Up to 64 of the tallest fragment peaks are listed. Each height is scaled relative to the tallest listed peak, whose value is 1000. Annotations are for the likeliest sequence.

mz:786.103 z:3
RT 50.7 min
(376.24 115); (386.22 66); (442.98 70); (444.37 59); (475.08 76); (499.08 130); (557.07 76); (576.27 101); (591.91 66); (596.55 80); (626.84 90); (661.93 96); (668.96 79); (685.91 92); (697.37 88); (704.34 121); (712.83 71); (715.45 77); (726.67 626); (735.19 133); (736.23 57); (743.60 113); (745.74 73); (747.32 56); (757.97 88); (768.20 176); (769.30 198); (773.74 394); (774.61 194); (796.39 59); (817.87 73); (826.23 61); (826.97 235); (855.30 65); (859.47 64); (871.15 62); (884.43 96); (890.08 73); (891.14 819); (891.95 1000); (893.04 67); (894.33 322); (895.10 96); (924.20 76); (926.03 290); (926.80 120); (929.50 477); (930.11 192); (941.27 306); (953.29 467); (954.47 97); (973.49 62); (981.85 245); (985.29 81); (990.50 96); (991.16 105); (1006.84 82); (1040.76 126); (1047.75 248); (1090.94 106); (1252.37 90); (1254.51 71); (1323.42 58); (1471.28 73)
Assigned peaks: [(891.14, "b18++"), (726.67, "b15++"), (941.27, "b19++"), (826.97, "b17++"), (704.34, "y6"), (376.24, "y3"), (991.16, "b20++"), (576.27, "y5"), (626.84, "b13++"), (475.08, "y4"), (855.30, "b9")]
Peptide matches:
#1 GIELATQAAVKGLAEISQTVNSR [0.90]
Monoisotopic mass: 2355.2758 Da
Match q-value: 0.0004
Order not fixed by the main ion series: G1-A9, V10-L13, A14-E15, I16-S17, N21-R23

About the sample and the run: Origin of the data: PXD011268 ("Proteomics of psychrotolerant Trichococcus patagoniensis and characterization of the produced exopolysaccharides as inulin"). The analysed material came from Trichococcus patagoniensis. Sample conditions: strain: DSM 18806T; material: cells; treatment: growth at 0 °C; extract: French press lysate, in-gel tryptic digest; fraction: gel slice c. Cleavage enzyme: trypsin. For these measurements the instrument was LTQ Orbitrap and fragmentation was done by CID. Expect fragment mass errors of up to 0.5 m/z.